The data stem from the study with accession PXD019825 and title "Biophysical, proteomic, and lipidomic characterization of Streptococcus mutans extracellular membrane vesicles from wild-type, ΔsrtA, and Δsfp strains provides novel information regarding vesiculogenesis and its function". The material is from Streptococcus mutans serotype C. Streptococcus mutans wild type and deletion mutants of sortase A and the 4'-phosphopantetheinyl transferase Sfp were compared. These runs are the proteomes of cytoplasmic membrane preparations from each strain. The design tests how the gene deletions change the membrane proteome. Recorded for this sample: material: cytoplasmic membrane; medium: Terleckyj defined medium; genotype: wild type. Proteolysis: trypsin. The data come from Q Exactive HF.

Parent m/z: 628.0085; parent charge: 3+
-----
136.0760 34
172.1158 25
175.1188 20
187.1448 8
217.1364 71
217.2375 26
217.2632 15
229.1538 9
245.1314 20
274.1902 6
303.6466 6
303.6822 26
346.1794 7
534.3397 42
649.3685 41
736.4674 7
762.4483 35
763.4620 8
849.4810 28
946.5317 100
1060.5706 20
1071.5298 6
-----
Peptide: MIYTVTLNPSIDFIVR
Probability correct: 99%
Modified residues: none; Theoretical neutral mass: 1881.0070 Da; Mass error: -1.8 ppm; Backbone bonds with an ion: 9 of 15; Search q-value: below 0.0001; Neutral mass: 1881.004 Da; Order taken from the database: M1-I2, Y3-L7, F13-I14
Ion assignments:
y1 175.1188
y2 274.1902
y4 534.3397
y5 649.3685
y6 762.4483
y7 849.4810
y8 946.5317
y9 1060.5706
b2 245.1314
a2 217.1364
Imm-Y 136.0760